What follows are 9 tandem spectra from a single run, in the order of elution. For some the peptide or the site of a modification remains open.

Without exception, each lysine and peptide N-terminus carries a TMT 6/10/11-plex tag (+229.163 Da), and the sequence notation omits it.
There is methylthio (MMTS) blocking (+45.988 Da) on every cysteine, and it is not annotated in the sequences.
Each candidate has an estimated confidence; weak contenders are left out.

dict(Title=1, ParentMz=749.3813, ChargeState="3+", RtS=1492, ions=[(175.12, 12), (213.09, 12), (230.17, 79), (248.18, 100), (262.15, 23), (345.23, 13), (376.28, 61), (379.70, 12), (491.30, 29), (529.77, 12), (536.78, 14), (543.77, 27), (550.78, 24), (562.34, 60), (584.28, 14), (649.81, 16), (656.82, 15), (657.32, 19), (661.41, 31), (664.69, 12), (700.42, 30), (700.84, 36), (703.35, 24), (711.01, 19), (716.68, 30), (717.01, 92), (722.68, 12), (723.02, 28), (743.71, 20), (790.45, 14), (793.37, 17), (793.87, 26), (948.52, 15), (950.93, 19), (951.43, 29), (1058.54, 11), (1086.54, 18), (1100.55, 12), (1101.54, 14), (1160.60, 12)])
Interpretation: QRDEQAEPDGTEVADK
Probability: 75%
Peak labels: 230.17 cleaved tag, 376.28 y1, 379.70 b4++, 491.30 y2, 543.77 b7++, 562.34 y3, 649.81 b9++, 661.41 y4, 743.71 precursor-NH3+++, 790.45 y5, 793.37 b12++, 793.87 b12++ M+1, 948.52 y7, 1058.54 a7, 1086.54 b7, 1160.60 y9

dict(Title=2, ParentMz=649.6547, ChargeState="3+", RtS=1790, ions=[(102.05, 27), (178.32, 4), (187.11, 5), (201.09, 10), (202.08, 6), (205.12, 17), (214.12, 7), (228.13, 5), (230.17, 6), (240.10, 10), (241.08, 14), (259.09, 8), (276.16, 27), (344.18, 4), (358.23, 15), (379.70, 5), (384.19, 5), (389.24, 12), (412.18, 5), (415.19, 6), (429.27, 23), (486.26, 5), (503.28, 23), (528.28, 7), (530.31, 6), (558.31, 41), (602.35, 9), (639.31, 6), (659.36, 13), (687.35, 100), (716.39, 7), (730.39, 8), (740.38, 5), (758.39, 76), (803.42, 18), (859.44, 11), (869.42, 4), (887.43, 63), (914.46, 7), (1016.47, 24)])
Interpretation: QAEEAEEQANTQLSR(me)
Probability: 80%
Peak labels: 102.05 immonium E, 201.09 int AE, 230.17 cleaved tag, 241.08 int EE-H2O, 259.09 int EE, 358.23 b1, 415.19 int QANT, 429.27 b2, 530.31 a3, 558.31 b3, 659.36 a4, 687.35 b4, 730.39 a5, 740.38 b5-H2O, 758.39 b5, 859.44 a6, 869.42 b6-H2O, 887.43 b6, 1016.47 b7

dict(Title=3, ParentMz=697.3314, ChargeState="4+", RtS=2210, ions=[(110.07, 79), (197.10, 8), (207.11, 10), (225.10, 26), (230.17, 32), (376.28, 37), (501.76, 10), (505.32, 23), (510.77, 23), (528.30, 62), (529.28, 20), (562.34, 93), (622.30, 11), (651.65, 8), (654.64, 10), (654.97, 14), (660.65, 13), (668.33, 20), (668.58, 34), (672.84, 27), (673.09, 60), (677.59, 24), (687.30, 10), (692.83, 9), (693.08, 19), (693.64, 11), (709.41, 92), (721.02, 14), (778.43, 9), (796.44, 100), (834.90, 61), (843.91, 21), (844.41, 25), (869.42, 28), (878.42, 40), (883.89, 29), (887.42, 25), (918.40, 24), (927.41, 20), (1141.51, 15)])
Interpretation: SQTPQ(deam)DT(ph)NRAEIDSHSFGEK
Probability: 60%
Next best: SQTPQDT(ph)N(deam)RAEIDSHSFGEK 20%; SQ(deam)TPQDT(ph)NRAEIDSHSFGEK 5%
Peak labels for the leading candidate: 110.07 immonium H, 197.10 int SH-CO, 225.10 int SH, 230.17 cleaved tag, 376.28 y1, 501.76 y7-H2O++, 505.32 y2, 510.77 y7++, 528.30 b3-H2O, 529.28 b3-NH3, 562.34 y3, 672.84 precursor-H3PO4++++, 673.09 precursor-H3PO4++++ M+1, 692.83 precursor-H2O++++, 693.08 precursor-NH3++++, 709.41 y4, 778.43 y5-H2O, 796.44 y5, 834.90 b13-H3PO4++, 869.42 b6-H2O, 878.42 b14-H3PO4++, 883.89 b13++, 887.42 b6, 918.40 b14-H2O++, 927.41 b14++

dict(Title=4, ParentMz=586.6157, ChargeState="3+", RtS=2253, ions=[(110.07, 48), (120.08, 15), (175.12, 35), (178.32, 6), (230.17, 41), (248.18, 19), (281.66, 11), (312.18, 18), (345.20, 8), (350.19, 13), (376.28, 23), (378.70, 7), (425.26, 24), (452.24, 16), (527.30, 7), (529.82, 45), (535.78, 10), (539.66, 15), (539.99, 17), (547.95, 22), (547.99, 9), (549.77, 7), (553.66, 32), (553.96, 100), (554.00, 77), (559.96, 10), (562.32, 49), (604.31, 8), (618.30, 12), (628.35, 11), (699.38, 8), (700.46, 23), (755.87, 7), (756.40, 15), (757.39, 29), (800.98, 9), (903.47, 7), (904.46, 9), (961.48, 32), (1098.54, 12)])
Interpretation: DLS(ph)TEFGHHIHR
Probability: 85%
Next best: DLST(ph)EFGHHIHR 15%
Same sequence; the site is what is uncertain.
Calculated mass: 1756.8249 Da; Order taken from the database: L2-E5
Peak labels for the leading candidate: 110.07 immonium H, 120.08 immonium F, 175.12 y1, 230.17 cleaved tag, 281.66 y4++, 312.18 y2, 345.20 b1, 350.19 y5++, 378.70 y6++, 425.26 y3, 452.24 y7++, 527.30 b3-H3PO4, 549.77 b8-H3PO4++, 553.96 precursor-H3PO4+++, 562.32 y4, 618.30 b9-H3PO4++, 628.35 b4-H3PO4, 699.38 y5, 756.40 y6, 757.39 b5-H3PO4, 903.47 y7, 904.46 b6-H3PO4, 961.48 b7-H3PO4, 1098.54 b8-H3PO4

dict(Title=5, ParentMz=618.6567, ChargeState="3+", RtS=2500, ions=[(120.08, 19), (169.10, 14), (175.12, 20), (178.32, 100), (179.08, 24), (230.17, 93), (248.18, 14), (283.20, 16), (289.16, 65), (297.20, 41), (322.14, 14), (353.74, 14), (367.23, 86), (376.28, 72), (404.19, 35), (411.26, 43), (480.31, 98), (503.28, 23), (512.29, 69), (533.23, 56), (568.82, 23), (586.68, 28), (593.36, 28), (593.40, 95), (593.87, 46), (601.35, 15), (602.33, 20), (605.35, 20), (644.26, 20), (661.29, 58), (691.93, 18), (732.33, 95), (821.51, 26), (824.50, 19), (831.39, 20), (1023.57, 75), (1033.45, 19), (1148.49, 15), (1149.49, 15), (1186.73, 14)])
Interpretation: HILIDSDVAQEDGGR
Probability: 75%
Peak labels: 175.12 y1, 230.17 cleaved tag, 289.16 y3, 297.20 b3++, 322.14 y6-H2O++, 353.74 b4++, 367.23 b1, 404.19 y4, 411.26 b5++, 480.31 b2, 503.28 b7-H2O++, 512.29 b7++, 533.23 y5, 593.40 b3, 644.26 y6-NH3, 661.29 y6, 732.33 y7, 821.51 b5, 831.39 y8, 1023.57 b7, 1033.45 y10, 1148.49 y11, 1149.49 y11 M+1

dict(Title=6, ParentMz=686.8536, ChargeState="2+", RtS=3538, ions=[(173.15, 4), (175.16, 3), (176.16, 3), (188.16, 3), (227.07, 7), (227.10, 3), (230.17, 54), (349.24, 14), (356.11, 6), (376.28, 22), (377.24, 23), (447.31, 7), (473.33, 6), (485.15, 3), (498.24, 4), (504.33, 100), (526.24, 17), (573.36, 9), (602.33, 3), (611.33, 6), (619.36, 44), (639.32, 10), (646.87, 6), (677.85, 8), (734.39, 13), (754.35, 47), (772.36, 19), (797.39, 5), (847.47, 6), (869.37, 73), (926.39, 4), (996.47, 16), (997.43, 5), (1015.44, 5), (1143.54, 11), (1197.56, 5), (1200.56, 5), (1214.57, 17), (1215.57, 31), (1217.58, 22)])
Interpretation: FCLDN(deam)GAK
Probability: 99%
Calculated mass: 1371.6932 Da; Order taken from the database: none
Peak labels: 230.17 cleaved tag, 349.24 a1, 376.28 y1, 377.24 b1, 447.31 y2, 498.24 a2, 504.33 y3, 526.24 b2, 602.33 y4-NH3, 611.33 a3, 619.36 y4, 639.32 b3, 677.85 precursor-H2O++, 734.39 y5, 754.35 b4, 847.47 y6, 869.37 b5, 926.39 b6, 996.47 y7, 997.43 b7

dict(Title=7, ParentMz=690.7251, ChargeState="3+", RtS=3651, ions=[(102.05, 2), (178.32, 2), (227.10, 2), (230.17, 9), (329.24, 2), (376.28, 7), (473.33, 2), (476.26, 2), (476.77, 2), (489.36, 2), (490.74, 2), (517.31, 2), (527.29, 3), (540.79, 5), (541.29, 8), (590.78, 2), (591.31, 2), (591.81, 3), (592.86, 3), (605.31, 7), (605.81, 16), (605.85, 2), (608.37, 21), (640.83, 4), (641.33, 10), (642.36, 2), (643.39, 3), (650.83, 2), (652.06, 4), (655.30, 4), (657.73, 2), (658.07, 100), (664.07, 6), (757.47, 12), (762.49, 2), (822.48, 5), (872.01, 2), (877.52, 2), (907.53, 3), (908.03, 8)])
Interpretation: VTLVDVTRN(deam)T(ph)ATIK
Probability: 50%
Peak labels: 230.17 cleaved tag, 329.24 b1, 376.28 y1, 489.36 y2, 605.85 b9-H2O++, 608.37 y9-H3PO4++, 658.07 precursor-H3PO4+++, 757.47 b5, 822.48 y13-H3PO4++

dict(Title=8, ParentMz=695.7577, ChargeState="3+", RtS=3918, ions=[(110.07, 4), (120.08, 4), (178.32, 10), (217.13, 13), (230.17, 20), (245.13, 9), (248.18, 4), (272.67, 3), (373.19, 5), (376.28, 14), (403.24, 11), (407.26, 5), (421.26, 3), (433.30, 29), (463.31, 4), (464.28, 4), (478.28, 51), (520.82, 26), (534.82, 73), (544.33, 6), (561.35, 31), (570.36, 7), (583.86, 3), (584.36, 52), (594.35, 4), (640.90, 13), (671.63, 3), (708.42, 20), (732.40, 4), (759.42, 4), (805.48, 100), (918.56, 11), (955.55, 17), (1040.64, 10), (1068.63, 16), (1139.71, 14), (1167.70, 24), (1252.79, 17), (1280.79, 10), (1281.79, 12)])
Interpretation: RVGEAVNLVIPFQGK
Probability: 99%
Calculated mass: 2084.2512 Da; Order taken from the database: R1-V6
Peak labels: 120.08 immonium F, 217.13 int PF-CO, 230.17 cleaved tag, 245.13 int PF, 272.67 y3-NH3++, 373.19 int PFQ, 376.28 y1, 403.24 y5++, 421.26 b6++, 433.30 y2, 478.28 b7++, 534.82 b8++, 544.33 y3-NH3, 561.35 y3, 584.36 b9++, 640.90 b10++, 708.42 y4, 805.48 y5, 918.56 y6, 955.55 b7, 1040.64 a8, 1068.63 b8, 1139.71 a9, 1167.70 b9, 1252.79 a10, 1280.79 b10, 1281.79 b10 M+1

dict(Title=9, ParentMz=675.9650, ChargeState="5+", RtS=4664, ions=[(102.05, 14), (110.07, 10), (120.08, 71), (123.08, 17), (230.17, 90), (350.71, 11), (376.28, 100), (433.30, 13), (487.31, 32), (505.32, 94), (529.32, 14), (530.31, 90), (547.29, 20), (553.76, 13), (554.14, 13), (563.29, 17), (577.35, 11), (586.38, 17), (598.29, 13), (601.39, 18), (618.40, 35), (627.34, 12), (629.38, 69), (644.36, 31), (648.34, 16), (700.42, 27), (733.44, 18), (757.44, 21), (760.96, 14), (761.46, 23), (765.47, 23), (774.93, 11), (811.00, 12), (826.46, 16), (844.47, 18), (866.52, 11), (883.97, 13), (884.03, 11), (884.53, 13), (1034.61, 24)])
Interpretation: VSNVAGSVECSADLFVKEPATFIEK at M+2
Probability: 99%
Calculated mass: 3372.7918 Da; Order taken from the database: V1-N3, V8-L14, F15-V16, K17-E18, P19-A20
Peak labels: 102.05 immonium E, 120.08 immonium F, 230.17 cleaved tag, 376.28 y1, 487.31 y2-H2O, 505.32 y2, 530.31 b3, 586.38 int VKE, 601.39 a4, 618.40 y3, 629.38 b4, 700.42 b5, 733.44 int FVKE, 757.44 b6, 760.96 y9++, 761.46 y9++ M+1, 765.47 y4, 826.46 b7-H2O, 844.47 b7, 866.52 y5, 884.03 y11++, 884.53 y11++ M+1, 1034.61 y7

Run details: The sample originates from Mus musculus. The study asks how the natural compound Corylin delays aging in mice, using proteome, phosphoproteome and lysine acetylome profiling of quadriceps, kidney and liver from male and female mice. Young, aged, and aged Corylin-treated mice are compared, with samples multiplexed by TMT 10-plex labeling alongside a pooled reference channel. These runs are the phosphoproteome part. Experimental condition: strain: C57BL/6J; material: quadriceps muscle; extract: TiO2 phosphopeptide enrichment (acetyl-lysine flow-through); sex: female; mixed groups: young, aged, aged + Corylin, pooled reference. The peptides come from proteins digested with trypsin. The spectra were recorded on Orbitrap Fusion Lumos.